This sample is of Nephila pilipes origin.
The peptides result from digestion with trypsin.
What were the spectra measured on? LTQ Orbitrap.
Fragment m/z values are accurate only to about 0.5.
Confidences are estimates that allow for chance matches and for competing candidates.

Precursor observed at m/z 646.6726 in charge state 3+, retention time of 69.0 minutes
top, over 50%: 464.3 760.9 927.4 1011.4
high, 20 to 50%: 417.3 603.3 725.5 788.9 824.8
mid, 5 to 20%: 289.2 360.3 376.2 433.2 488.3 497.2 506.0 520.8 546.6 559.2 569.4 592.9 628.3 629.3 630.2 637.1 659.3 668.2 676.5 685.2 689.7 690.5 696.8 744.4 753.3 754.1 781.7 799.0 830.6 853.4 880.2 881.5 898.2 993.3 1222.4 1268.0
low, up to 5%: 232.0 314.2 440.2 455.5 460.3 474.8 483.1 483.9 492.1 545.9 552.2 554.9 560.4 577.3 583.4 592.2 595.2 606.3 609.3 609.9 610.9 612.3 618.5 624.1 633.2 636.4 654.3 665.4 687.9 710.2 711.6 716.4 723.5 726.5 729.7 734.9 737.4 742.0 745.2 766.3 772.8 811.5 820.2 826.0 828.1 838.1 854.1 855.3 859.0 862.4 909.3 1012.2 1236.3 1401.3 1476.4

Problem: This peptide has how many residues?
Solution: 24 amino acid residues.

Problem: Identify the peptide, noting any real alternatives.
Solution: GGGGINLGGAGSLPGGLGLGDGGK - secure

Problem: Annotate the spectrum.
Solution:
376.2	y4
433.2	y5
464.3	y11^2
497.2	b13-18^2
506.0	b13^2
520.8	y12^2
554.9	b14^2
569.4	b7
583.4	b15^2
592.9	y14^2
603.3	y7
609.3	b8-17
628.3	y15^2
668.2	b17^2
685.2	y17^2
696.8	b18^2
716.4	y8
737.4	b10-17
742.0	y18^2
753.3	b19^2
781.7	b20^2
799.0	y19^2
811.5	b11
898.2	b12
927.4	y11
1011.4	b13
1012.2	b13 isotope

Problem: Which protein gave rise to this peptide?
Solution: Uncharacterized protein (NPIL_72651, A0A8X6JY26), residues 306 to 329.

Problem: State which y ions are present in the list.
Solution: y4, y5, y7, y8, y11, y12, y14, y15, y17, y18 and y19.